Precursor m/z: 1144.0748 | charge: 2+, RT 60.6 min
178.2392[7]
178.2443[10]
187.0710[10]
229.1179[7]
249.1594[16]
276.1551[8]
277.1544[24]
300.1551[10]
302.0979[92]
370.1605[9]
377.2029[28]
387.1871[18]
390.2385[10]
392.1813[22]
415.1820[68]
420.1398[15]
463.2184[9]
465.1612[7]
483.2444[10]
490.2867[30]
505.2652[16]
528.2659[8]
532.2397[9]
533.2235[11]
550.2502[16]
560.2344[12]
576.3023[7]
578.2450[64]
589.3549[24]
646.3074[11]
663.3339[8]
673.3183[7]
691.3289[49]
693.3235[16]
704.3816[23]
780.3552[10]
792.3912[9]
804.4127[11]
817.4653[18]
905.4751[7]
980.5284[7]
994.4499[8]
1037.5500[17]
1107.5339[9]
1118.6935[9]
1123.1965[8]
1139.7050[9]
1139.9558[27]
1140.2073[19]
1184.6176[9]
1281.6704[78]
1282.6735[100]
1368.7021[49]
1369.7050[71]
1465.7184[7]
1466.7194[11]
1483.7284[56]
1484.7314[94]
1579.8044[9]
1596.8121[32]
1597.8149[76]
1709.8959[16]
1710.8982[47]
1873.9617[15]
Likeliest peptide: DADLYLLDSPFGYLDVLTEK (prob. 99%)
Modifications: none; Matched intensity: 76%; Bond coverage: 17 of 19; Protein: Cystic fibrosis transmembrane conductance regulator (CFTR, P13569); Residues: 565-584; Species: Homo sapiens; Measured neutral mass: 2286.135 Da
Annotation: 276.1551 y(2) | 377.2029 y(3) | 490.2867 y(4) | 589.3549 y(5) | 704.3816 y(6) | 817.4653 y(7) | 980.5284 y(8) | 1037.5500 y(9) | 1184.6176 y(10) | 1281.6704 y(11) | 1368.7021 y(12) | 1483.7284 y(13) | 1596.8121 y(14) | 1709.8959 y(15) | 187.0710 b(2) | 302.0979 b(3) | 415.1820 b(4) | 578.2450 b(5) | 691.3289 b(6) | 804.4127 b(7) | 1465.7184 y(13)-H2O | 560.2344 b(5)-H2O | 673.3183 b(6)-H2O | 387.1871 a(4) | 550.2502 a(5) | 663.3339 a(6) | 229.1179 internal DL | 249.1594 internal LY-CO | 277.1544 internal LY | 300.1551 internal ADL | 390.2385 internal LYL | 392.1813 internal DLY | 463.2184 internal ADLY | 505.2652 internal DLYL | 693.3235 internal PFGYLD | 1282.6735 y(11) isotope | 1369.7050 y(12) isotope | 1466.7194 y(13)-H2O isotope | 1484.7314 y(13) isotope

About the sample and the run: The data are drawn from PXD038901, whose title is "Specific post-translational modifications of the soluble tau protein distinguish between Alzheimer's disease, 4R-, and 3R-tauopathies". This sample is of Homo sapiens origin. Sarkosyl fractionation of cortex; soluble tau immunoprecipitated (HJ8.7), insoluble pellet urea-solubilised; trypsin digestion; nanoLC C18, Orbitrap Fusion Lumos, DDA HCD for PTMs and SureQuant PRM with AQUA peptides for isoforms. Sample details: material: post mortem brain cortex. Digestion of the proteins employed trypsin. Instrument: Orbitrap Fusion Lumos; fragmentation: HCD.